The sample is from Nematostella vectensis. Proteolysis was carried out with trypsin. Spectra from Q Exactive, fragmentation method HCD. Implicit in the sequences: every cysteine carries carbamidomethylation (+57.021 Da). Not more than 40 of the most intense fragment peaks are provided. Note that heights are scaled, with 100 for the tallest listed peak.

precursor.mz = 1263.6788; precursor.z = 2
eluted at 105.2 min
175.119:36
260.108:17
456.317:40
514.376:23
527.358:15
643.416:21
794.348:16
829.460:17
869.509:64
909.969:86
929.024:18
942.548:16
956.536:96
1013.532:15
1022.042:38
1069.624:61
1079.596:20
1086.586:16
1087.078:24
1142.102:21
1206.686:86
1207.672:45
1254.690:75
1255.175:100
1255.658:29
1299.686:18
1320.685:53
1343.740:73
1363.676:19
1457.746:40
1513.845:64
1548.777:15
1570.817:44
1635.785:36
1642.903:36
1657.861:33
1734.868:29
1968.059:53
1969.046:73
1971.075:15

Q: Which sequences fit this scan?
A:
1. LLQEGETIEGLHHLSPEELLLR (99%)

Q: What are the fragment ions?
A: 1255.175 p-NH3++; 956.536 y8+; 1206.686 y10+; 1254.690 p-H2O++; 1343.740 y11+; 1969.046 y17-NH3+; 1513.845 y13+; 869.509 y7+; 1069.624 y9+; 1968.059 y17-H2O+; 1320.685 b12+; 1570.817 b14+; 1457.746 b13+; 1022.042 y18++; 175.119 y1+; 1642.903 y14+; 1657.861 b15+; 1087.078 y19++ iso1; 514.376 y4+; 643.416 y5+; 1142.102 y20-NH3++; 929.024 y16++; 1086.586 y19++; 1013.532 b9+

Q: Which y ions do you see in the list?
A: y1, y4, y5, y7, y8, y9, y10, y11, y13, y14, y16, y18 and y19.

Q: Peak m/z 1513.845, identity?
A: The peak at m/z 1513.845 belongs to y13+, i.e. the last 13 residues (GLHHLSPEELLLR), charge 1+.

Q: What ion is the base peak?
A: Identity of m/z 1255.175: p-NH3++ - the whole peptide after loss of ammonia.